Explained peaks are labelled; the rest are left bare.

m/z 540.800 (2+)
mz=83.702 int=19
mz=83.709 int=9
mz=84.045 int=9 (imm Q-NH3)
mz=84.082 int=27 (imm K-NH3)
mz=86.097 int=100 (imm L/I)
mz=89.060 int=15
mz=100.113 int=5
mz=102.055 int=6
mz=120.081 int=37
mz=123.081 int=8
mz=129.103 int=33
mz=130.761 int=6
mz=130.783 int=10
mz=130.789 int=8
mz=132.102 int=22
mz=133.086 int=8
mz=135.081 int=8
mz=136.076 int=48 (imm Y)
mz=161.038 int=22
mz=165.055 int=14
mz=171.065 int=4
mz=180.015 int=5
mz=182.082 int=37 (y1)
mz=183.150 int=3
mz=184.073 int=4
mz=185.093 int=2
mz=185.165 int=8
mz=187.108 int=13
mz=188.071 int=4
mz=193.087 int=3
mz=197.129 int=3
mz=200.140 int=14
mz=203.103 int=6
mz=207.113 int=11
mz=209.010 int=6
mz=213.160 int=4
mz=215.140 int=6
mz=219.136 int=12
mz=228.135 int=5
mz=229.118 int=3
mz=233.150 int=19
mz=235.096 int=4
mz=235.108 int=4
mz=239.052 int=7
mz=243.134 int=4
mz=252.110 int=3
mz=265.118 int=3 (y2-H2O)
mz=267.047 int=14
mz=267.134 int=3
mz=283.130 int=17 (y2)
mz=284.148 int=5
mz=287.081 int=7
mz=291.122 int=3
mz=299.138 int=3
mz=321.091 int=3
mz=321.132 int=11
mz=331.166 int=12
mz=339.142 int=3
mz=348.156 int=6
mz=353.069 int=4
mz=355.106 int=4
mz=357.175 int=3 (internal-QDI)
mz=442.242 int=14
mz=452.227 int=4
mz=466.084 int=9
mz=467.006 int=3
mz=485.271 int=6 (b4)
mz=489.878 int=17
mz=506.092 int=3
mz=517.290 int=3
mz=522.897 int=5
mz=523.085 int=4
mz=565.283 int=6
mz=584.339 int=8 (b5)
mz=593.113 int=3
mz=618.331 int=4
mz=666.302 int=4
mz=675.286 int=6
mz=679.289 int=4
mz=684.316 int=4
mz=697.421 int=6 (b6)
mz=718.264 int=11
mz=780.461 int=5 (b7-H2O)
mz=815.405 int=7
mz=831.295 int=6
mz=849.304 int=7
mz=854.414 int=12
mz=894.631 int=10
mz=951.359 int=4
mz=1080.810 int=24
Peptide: KQDIVLTTY, firm, 99%
PTMs: none
Elemental formula: C49H81N11O16
Calculated mass: 1079.5863 Da
Intensity explained: 30%
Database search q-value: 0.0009
Species: Homo sapiens
Neutral mass: 1079.585 Da
Stretches of unproven order: K1-I4

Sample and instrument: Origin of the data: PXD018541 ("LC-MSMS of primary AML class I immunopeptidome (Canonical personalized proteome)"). Sample organism: Homo sapiens. The sample: material: leukemic blasts; clinical group: acute myeloid leukemia; extract: MHC class I peptides. The peptides were analyzed without enzymatic digestion. MS instrument: Q Exactive HF.